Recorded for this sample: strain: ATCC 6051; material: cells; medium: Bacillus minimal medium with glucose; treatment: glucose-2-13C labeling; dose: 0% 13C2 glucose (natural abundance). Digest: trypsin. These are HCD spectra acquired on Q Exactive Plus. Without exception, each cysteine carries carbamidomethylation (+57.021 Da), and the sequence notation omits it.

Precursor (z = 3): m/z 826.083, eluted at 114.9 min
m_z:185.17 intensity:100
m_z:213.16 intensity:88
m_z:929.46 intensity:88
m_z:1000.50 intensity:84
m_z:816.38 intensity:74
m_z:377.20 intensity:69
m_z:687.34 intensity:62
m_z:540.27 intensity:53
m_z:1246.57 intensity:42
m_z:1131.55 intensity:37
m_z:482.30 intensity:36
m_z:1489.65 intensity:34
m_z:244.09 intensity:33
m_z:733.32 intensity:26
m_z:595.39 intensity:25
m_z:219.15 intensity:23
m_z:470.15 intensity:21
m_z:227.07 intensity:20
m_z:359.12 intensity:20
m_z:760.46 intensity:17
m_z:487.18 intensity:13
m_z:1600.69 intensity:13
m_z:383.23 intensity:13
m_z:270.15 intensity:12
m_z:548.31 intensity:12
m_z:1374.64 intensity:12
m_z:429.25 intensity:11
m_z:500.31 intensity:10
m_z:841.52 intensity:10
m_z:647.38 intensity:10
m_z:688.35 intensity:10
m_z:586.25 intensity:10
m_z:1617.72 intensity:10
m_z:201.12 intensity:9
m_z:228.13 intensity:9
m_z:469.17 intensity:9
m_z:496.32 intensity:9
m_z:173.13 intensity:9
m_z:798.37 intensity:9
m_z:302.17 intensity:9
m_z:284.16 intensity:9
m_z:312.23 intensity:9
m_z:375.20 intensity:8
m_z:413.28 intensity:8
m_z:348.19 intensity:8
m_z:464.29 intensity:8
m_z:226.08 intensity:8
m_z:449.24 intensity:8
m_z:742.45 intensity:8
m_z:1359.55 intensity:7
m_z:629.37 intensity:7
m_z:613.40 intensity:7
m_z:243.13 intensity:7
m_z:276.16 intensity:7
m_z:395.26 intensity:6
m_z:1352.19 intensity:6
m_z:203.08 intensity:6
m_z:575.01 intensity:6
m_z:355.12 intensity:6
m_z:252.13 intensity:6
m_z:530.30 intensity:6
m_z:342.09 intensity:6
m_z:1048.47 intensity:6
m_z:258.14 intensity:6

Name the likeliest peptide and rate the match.
IVVTSIFVQDQDMALEFYTEK
Assignment confidence: 99%

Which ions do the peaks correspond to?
{"185.17": "a2+", "213.16": "b2+", "929.46": "y7+", "1000.50": "y8+", "816.38": "y6+", "377.20": "y3+", "687.34": "y5+", "540.27": "y4+", "1246.57": "y10+", "1131.55": "y9+", "482.30": "b5-H2O+", "1489.65": "y12+", "244.09": "int QD", "595.39": "b6-H2O+", "359.12": "int DQD", "760.46": "b7+", "487.18": "int QDQD", "1600.69": "y13-NH3+", "1374.64": "y11+", "500.31": "b5+", "841.52": "b8-H2O+", "1617.72": "y13+", "201.12": "int VT", "228.13": "int VQ", "173.13": "int VT-CO", "798.37": "y6-H2O+", "302.17": "int TSI", "284.16": "int TSI-H2O", "312.23": "b3+", "375.20": "int FVQ", "413.28": "b4+", "348.19": "int SIF", "449.24": "int TSIF", "742.45": "b7-H2O+", "613.40": "b6+", "243.13": "int LE", "276.16": "y2+", "395.26": "b4-H2O+", "203.08": "int MA", "258.14": "y2-H2O+"}

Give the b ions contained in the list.
b2, b3, b4, b5, b6 and b7.

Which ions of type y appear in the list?
y2, y3, y4, y5, y6, y7, y8, y9, y10, y11, y12 and y13.

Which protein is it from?
Uncharacterized protein YurT (yurT, O32161, Bacillus subtilis), residues 3 to 23.

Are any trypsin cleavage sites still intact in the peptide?
None present.